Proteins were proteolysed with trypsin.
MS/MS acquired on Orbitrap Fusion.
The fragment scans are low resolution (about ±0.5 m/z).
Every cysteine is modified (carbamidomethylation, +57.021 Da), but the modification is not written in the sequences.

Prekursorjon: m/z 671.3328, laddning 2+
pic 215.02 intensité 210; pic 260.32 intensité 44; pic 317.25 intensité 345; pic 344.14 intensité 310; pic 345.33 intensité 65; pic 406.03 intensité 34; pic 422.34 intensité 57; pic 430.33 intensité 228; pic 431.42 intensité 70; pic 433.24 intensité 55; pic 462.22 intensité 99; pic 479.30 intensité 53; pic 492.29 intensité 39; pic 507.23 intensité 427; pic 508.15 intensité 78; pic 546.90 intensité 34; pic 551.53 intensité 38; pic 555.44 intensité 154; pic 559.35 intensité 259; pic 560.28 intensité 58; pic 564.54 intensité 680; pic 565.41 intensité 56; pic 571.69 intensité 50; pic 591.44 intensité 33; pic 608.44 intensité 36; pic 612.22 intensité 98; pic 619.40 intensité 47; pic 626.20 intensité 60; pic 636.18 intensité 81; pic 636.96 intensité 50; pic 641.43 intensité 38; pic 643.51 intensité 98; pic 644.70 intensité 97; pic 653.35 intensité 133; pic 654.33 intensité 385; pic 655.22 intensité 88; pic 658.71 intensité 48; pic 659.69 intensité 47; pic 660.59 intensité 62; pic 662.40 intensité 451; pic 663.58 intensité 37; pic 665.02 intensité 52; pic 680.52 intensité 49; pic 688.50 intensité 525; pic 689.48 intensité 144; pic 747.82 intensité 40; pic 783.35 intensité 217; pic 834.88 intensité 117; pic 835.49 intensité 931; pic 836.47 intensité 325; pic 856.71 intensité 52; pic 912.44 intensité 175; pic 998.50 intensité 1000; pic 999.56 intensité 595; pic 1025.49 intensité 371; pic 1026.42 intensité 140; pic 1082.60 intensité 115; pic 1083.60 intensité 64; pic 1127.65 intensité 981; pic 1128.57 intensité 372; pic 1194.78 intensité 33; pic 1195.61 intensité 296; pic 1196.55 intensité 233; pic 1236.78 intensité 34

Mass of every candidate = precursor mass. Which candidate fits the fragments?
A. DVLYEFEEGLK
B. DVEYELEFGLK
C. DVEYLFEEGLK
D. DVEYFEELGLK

D
Matched b and y ions: 9 for A, 13 for B, 12 for C and 18 for D.

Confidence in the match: firm
Ions assigned:
* 998.50 = y8
* 1127.65 = y9
* 835.49 = y7
* 564.54 = y9++
* 999.56 = y8 M+1
* 688.50 = y6
* 662.40 = precursor-H2O++
* 507.23 = b4
* 654.33 = b5
* 1128.57 = y9 M+1
* 1025.49 = b8
* 317.25 = y3
* 836.47 = y7 M+1
* 344.14 = b3
* 1195.61 = b10
* 559.35 = y5
* 1196.55 = b10 M+1
* 430.33 = y4
* 783.35 = b6
* 215.02 = b2
* 912.44 = b7
* 555.44 = y9-H2O++
* 689.48 = y6 M+1
* 1026.42 = b8 M+1
* 1082.60 = b9
* 655.22 = b5 M+1
* 508.15 = b4 M+1
* 431.42 = y4 M+1
* 1083.60 = b9 M+1
* 560.28 = y5 M+1
* 479.30 = a4
* 260.32 = y2